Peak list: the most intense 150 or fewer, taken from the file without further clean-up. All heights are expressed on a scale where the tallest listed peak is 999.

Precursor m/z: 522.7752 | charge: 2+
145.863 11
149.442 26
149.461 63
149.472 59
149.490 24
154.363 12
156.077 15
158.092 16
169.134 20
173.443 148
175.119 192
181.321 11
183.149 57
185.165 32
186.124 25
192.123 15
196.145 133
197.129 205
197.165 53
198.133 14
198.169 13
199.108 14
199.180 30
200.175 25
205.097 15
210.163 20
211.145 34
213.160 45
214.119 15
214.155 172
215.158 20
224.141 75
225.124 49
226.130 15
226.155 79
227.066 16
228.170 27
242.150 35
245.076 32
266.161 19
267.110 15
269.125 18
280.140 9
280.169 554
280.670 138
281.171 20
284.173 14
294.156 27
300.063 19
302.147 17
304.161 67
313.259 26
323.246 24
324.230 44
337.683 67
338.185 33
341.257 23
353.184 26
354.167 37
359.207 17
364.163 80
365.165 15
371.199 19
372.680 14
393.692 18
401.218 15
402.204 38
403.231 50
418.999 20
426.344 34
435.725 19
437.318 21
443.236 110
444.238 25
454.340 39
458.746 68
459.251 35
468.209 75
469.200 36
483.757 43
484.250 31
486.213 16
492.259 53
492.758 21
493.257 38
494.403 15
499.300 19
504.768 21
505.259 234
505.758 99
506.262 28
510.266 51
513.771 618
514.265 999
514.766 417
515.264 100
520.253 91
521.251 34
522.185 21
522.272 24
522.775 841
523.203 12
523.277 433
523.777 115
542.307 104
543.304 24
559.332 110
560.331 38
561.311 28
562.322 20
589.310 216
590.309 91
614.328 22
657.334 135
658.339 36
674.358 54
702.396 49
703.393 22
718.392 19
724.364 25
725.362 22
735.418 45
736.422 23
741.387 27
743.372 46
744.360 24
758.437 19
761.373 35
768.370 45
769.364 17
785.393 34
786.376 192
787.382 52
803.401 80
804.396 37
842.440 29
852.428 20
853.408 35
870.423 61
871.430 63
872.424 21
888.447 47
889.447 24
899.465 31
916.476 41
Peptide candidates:
1. QLEDVRER	confident
Elemental formula: C42H73N15O16 | Monoisotopic mass: 1043.5360 Da | Mass error: -0.1 ppm | Matched intensity: 63% | Bond coverage: 6 of 7 | Taxon: Clostridioides difficile
Peaks accounted for:
- 158.092: y1-NH3
- 175.119: y1
- 214.155: a2
- 215.158: a2 isotope
- 224.141: b2-H2O
- 225.124: b2-NH3
- 226.130: b2-NH3 isotope
- 227.066: ED-H2O internal
- 242.150: b2
- 245.076: ED internal
- 280.169: y4++
- 280.670: y4++ isotope
- 281.171: y4++ 2nd isotope
- 304.161: y2
- 337.683: y5++
- 338.185: y5++ isotope
- 353.184: b3-H2O
- 354.167: b3-NH3
- 393.692: y6-NH3++
- 402.204: y6++
- 443.236: y3-NH3
- 444.238: y3-NH3 isotope
- 458.746: y7++
- 459.251: y7++ isotope
- 468.209: b4-H2O
- 513.771: prec-H2O++
- 514.265: prec-NH3++
- 514.766: prec-NH3++ isotope
- 515.264: prec-NH3++ 2nd isotope
- 522.775: prec++
- 523.277: prec++ isotope
- 523.777: prec++ 2nd isotope
- 542.307: y4-NH3
- 559.332: y4
- 560.331: y4 isotope
- 657.334: y5-NH3
- 658.339: y5-NH3 isotope
- 674.358: y5
- 724.364: b6-NH3
- 725.362: b6-NH3 isotope
- 741.387: b6
- 785.393: y6-H2O
- 786.376: y6-NH3
- 787.382: y6-NH3 isotope
- 803.401: y6
- 852.428: b7-H2O
- 853.408: b7-NH3
- 899.465: y7-NH3

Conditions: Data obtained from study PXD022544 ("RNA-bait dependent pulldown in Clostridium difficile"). The sample material stems from Clostridioides difficile 630. The sample: strain: 630; material: cell lysate; extract: RNA-bait pull-down eluate (streptavidin beads). The digestion used trypsin. These are HCD spectra acquired on Orbitrap Fusion.